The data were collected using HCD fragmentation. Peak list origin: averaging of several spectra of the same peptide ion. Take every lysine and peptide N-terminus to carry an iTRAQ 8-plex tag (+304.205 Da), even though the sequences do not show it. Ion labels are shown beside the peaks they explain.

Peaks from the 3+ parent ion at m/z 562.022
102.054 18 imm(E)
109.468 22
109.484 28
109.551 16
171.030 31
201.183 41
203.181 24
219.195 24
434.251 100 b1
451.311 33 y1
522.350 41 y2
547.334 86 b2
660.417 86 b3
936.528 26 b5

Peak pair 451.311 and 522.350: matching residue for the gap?
With a residue mass of 71.037, alanine (A) matches the gap of 71.039.

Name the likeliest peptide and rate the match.
EILFELLAK (99%)

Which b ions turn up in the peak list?
b1, b2, b3 and b5.

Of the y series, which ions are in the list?
y1 and y2.

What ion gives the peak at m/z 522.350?
What appears at m/z 522.350 is y2, namely the last 2 residues (AK), charge 1+.